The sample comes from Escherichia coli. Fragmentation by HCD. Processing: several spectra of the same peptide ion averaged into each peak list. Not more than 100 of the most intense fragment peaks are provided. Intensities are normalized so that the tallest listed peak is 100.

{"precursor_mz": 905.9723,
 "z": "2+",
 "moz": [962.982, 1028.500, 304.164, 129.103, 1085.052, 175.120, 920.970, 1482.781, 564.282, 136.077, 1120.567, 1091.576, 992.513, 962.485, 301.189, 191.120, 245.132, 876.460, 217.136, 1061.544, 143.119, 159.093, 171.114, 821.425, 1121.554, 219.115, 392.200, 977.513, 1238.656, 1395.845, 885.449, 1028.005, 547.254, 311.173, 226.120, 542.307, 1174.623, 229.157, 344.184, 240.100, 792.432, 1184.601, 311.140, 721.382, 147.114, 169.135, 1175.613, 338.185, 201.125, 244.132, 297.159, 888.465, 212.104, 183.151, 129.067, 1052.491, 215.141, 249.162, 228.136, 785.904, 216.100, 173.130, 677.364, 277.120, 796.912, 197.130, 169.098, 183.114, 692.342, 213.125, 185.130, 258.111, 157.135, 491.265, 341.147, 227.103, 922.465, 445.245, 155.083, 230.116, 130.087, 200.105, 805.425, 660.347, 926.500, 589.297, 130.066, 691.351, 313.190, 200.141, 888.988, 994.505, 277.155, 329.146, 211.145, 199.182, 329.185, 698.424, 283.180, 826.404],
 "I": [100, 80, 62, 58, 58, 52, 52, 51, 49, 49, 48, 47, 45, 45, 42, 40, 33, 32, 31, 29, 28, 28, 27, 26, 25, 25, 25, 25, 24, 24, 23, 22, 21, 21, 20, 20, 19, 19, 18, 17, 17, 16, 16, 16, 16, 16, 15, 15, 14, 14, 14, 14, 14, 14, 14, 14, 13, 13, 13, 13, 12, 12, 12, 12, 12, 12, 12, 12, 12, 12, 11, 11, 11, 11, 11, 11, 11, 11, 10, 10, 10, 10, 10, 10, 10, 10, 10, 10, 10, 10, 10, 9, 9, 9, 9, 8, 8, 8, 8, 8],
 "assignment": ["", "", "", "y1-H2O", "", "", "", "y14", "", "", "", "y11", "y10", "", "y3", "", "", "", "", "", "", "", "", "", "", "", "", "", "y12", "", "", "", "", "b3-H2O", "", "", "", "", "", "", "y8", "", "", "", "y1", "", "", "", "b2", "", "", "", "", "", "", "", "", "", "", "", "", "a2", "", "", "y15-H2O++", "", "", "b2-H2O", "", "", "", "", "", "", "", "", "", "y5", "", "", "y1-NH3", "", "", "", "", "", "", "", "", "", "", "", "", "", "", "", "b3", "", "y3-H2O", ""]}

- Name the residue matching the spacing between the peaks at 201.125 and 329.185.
  The difference is 128.060, which corresponds to glutamine (Q), residue mass 128.059.

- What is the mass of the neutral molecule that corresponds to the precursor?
  The value is 1809.930 Da, the product of (m/z − 1.00728) and 2.

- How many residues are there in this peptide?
  The peptide has 17 residues.

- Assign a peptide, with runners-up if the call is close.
  - LSQPFFVAEVFTGSPGK, near certain

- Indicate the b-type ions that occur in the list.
  b2 and b3.

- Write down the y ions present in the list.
  y1, y3, y5, y8, y10, y11, y12 and y14.